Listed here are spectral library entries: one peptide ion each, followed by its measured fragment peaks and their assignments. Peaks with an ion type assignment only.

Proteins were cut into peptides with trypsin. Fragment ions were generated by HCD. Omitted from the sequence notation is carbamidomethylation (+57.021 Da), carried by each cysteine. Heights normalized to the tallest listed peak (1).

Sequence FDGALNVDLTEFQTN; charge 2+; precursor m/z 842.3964
1) 213.087   0.12 [int. TE-18]
2) 216.097   0.15 [y2-18]
3) 217.082   0.39 [y2-17]
4) 228.134   0.15 [int. LN]
5) 231.098   0.14 [int. TE]
6) 234.108   1.00 [y2]
7) 244.092   0.27 [int. DGA]
8) 263.102   0.15 [b2]
9) 276.134   0.22 [int. FQ]
10) 320.123   0.25 [b3]
11) 357.178   0.12 [int. DGAL]
12) 362.166   0.26 [y3]
13) 377.182   0.11 [int. FQT]
14) 391.161   0.12 [b4]
15) 442.228   0.10 [int. LNVD]
16) 509.233   0.17 [y4]
17) 601.261   0.13 [b6-17]
18) 618.286   0.16 [b6]
19) 638.278   0.16 [y5]
20) 717.355   0.29 [b7]
21) 739.324   0.14 [y6]
22) 832.389   0.17 [b8]
23) 833.393   0.39 [p-18^2+]
24) 835.388   0.20 [y7-17]
25) 949.432   0.18 [y8-18]
26) 967.425   0.15 [y8]
27) 1028.499   0.13 [b10-18]
28) 1180.551   0.13 [y10]
29) 1322.622   0.13 [b12]
30) 1450.682   0.24 [b13]
Confidence: 99%